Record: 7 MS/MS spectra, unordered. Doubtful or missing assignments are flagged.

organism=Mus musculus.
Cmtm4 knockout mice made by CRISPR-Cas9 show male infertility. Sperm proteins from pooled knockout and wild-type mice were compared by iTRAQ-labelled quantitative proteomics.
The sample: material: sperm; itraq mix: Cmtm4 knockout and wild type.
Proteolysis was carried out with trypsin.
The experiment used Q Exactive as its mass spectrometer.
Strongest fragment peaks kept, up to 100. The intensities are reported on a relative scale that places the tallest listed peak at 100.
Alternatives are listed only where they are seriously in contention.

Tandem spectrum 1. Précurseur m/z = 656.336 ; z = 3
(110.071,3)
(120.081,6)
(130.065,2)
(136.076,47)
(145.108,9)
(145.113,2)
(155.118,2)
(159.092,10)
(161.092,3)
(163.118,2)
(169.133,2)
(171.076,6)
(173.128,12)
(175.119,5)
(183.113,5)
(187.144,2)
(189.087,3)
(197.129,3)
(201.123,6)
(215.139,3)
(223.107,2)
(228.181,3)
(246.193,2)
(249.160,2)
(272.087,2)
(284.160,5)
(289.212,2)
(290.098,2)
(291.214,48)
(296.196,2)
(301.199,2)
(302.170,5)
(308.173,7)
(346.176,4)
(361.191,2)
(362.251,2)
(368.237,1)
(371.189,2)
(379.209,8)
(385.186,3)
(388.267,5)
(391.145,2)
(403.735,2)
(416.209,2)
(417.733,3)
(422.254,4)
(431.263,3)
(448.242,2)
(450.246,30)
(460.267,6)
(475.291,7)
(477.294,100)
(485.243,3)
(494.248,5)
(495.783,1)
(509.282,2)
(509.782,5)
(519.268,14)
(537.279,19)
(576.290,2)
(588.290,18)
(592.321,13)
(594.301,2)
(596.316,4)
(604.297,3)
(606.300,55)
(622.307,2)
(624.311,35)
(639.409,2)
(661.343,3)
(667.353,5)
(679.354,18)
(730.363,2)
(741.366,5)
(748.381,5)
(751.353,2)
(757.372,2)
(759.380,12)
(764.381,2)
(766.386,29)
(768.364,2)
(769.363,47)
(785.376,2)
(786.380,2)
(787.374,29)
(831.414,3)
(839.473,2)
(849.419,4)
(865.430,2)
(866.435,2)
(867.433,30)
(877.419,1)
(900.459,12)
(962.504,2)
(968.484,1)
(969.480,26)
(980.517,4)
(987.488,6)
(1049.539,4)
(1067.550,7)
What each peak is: -
Proposed sequence: no peptide assigned

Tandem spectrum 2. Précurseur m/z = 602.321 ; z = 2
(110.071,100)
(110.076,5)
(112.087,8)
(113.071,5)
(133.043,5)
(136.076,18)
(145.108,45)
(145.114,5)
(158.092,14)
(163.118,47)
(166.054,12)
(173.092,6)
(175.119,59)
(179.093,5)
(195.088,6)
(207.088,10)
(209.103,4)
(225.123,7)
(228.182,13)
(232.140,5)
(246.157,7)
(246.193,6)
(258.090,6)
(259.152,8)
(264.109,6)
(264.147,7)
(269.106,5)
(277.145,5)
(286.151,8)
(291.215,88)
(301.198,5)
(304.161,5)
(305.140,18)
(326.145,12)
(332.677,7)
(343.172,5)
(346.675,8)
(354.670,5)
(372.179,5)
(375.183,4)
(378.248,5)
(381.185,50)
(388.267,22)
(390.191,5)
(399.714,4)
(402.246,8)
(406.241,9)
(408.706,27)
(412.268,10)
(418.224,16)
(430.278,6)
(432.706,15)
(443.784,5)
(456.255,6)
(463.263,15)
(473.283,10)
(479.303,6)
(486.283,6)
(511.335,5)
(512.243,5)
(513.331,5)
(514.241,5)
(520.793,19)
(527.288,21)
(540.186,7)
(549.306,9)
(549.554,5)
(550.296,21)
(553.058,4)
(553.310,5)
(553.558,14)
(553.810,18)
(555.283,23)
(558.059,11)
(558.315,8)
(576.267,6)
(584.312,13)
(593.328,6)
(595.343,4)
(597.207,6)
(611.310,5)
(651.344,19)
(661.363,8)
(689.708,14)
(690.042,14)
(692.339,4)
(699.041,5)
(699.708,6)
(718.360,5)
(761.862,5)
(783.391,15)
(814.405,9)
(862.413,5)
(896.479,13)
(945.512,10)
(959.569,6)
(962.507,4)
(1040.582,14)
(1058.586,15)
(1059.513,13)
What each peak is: -
Proposed sequence: unknown

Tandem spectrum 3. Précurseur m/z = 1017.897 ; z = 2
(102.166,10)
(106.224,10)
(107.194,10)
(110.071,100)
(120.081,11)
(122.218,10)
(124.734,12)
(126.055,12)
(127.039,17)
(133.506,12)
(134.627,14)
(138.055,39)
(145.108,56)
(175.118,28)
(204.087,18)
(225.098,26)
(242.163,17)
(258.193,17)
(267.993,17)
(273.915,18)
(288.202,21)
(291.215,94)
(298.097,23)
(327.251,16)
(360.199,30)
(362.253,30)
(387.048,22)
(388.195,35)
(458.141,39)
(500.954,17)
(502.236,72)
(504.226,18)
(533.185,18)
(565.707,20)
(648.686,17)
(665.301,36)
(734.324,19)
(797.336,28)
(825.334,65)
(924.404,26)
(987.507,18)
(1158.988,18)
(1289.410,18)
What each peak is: -
Proposed sequence: no peptide assigned

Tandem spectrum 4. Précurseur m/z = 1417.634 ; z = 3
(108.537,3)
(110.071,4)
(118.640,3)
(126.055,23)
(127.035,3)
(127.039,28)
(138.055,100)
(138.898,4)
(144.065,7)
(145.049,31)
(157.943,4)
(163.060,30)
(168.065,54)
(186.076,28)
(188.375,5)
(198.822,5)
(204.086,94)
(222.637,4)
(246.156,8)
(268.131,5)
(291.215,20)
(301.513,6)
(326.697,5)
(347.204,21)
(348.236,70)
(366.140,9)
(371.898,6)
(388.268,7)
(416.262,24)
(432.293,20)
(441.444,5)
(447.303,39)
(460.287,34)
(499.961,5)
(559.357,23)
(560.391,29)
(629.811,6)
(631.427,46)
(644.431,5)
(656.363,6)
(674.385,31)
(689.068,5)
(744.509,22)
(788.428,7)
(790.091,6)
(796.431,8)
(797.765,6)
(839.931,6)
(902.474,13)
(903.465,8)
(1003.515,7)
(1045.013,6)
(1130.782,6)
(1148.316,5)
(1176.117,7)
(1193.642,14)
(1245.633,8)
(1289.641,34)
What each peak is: -
Proposed sequence: no confident match

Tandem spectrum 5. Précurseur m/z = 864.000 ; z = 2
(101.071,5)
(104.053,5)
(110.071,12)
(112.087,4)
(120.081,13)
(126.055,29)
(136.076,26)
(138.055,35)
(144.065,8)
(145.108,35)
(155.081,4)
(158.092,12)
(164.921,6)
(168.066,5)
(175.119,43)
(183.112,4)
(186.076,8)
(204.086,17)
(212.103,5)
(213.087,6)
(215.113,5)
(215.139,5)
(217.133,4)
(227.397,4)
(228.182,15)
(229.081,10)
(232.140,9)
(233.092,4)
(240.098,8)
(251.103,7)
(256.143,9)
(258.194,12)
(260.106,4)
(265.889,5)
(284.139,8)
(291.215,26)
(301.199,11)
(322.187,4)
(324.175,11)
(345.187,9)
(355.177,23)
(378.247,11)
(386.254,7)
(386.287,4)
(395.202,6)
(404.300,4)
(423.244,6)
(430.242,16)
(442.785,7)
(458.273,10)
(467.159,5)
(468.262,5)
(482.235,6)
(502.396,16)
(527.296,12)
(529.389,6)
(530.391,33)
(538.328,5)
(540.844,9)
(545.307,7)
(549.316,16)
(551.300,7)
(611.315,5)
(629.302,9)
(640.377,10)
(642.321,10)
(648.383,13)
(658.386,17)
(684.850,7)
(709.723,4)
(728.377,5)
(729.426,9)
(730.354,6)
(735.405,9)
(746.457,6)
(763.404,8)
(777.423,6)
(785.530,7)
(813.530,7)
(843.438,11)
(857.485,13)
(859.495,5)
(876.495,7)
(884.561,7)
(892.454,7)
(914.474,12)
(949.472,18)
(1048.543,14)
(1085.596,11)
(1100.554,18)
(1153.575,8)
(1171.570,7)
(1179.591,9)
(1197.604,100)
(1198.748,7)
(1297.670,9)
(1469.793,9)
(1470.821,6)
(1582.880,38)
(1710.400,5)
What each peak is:
| m/z | ion |
|---|---|
| 1197.604 | y9 |
| 175.119 | y1 |
| 145.108 | whole tag |
| 530.391 | b2 |
| 136.076 | immonium Y |
| 658.386 | b8-NH3(2+) |
| 502.396 | a2 |
| 258.194 | b1 |
| 158.092 | y1-NH3 |
| 1179.591 | y9-H2O |
| 1469.793 | y10 |
| 232.140 | y2 |
| 735.405 | y10(2+) |
| 551.300 | y4 |
| 395.202 | y3 |
| 215.113 | y2-NH3 |
| 112.087 | immonium R-NH3 |
Proposed sequence: [+144.1021]-LK[+144.1021]YPLWSRYGR
Certainty: low
Competing matches: none

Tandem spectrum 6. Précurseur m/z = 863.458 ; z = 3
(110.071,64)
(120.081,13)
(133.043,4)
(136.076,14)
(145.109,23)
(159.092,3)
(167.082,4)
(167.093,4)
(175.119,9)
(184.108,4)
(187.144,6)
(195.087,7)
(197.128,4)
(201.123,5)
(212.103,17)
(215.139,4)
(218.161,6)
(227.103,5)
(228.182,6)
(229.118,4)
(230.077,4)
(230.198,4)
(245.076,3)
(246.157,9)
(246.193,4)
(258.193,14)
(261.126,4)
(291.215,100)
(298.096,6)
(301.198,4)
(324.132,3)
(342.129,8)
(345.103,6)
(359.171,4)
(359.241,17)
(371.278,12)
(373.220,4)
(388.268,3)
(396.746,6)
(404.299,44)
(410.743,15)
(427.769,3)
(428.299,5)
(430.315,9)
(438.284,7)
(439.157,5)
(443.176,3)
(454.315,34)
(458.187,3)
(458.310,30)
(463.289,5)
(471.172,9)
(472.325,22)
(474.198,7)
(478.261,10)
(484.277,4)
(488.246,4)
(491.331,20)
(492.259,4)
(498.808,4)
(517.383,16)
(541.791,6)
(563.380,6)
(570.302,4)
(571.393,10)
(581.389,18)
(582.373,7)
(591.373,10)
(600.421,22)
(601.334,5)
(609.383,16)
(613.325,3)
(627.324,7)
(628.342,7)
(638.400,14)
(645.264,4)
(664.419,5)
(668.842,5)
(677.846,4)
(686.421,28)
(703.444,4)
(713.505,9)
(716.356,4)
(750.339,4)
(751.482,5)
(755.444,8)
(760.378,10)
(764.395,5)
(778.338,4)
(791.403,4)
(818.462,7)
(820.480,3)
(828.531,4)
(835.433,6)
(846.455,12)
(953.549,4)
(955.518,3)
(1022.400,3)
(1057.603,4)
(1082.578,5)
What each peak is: -
Proposed sequence: unassigned

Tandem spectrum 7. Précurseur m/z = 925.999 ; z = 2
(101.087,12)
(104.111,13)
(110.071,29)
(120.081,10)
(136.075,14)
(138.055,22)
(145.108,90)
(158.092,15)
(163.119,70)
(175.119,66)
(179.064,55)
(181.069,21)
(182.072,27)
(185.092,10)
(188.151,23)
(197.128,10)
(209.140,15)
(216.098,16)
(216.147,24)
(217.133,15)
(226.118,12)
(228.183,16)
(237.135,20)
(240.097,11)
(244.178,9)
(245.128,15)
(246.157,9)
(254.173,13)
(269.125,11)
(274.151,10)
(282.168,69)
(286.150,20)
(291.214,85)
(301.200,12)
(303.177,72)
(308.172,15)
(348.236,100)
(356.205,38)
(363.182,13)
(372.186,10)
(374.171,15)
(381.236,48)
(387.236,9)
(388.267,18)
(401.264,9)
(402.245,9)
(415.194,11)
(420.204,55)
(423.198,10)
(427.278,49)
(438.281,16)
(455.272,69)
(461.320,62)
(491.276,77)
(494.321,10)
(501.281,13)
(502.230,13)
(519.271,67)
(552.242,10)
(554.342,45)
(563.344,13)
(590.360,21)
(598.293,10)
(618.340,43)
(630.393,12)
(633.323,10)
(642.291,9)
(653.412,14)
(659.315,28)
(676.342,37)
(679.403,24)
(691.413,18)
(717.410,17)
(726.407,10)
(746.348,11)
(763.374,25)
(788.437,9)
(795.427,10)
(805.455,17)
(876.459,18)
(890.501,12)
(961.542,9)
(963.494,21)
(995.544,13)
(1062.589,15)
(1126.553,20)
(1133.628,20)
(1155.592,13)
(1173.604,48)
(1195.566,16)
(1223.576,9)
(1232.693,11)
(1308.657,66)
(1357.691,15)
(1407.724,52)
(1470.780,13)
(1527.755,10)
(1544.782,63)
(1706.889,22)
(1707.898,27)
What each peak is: -
Proposed sequence: unidentified